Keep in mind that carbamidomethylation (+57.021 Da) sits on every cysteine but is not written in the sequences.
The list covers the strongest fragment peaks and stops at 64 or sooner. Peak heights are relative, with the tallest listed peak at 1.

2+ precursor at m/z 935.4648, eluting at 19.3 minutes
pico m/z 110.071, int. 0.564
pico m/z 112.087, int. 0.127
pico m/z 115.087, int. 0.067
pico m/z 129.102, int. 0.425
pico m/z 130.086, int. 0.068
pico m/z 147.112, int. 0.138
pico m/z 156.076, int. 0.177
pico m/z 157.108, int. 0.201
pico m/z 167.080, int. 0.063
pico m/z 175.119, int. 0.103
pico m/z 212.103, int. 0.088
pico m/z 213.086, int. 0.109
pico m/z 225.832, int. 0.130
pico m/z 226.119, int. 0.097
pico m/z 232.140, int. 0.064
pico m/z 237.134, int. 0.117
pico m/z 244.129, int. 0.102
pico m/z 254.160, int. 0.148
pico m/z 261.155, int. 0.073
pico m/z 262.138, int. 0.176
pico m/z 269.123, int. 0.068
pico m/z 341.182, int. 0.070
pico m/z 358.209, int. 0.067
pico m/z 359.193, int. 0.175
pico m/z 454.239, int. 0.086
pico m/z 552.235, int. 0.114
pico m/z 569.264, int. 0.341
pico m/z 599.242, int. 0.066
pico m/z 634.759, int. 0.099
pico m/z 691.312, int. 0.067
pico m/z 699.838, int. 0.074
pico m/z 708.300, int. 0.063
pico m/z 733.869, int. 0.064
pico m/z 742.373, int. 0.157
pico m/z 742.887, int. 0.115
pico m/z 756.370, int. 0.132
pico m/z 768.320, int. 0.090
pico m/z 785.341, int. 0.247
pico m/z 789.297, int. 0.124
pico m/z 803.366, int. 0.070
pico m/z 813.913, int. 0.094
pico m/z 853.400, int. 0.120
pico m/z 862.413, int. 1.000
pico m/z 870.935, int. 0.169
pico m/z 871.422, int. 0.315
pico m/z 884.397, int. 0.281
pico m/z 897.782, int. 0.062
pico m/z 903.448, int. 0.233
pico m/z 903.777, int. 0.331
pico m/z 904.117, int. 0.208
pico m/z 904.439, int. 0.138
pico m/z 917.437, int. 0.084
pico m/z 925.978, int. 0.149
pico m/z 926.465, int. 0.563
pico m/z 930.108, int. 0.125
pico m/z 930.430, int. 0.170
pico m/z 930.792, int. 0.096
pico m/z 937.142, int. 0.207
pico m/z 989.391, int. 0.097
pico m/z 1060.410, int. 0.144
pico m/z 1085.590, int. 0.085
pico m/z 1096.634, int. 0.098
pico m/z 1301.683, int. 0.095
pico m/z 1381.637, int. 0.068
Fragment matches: y1+ +K 147.112, y2+ +N(+0.98) 262.138, y3+ +P 359.193, y10+ 1085.590, b2+ +RP 254.160, b4+ +AE 454.239, b5+ +D 569.264, b7+ +TD 785.341, b13++ 699.838, b14++ +I 756.370, b16++ +PN(+0.98) 862.413, y1-H2O+ 129.102, y1-NH3+ 130.086, y2-H2O+ 244.129, y3-H2O+ 341.182, b2-NH3+ 237.134, b5-NH3+ 552.235, b7-NH3+ 768.320, b13-NH3+ 1381.637, b13-NH3++ 691.312, b16-H2O++ 853.400, precursor-H2O++ 926.465, imm. R-NH3 112.087
Potential peptides: {"RPAEDTDRETVAGIPN(+0.98)K": 0.98}
Modifications: deamidation on N16
Chemical formula: C77H128N24O30
Monoisotopic mass: 1868.9228 Da
Error: -4.2 ppm
Backbone bonds with an ion: 8 of 16
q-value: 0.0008
Protein: AT-rich interactive domain-containing protein 2 (ARID2, Q68CP9)
Species: Homo sapiens

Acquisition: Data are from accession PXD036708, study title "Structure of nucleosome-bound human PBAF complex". The sample originates from Homo sapiens. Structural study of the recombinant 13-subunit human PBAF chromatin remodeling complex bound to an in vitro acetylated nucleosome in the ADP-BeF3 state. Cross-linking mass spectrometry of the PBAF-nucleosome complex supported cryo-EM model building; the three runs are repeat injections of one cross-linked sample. Sample details: strain: Expi293F; material: purified recombinant PBAF complex bound to acetylated nucleosome; treatment: DSS cross-linking with ADP-BeF3. enzyme=trypsin. For these measurements the instrument was Q Exactive and fragmentation was done by HCD.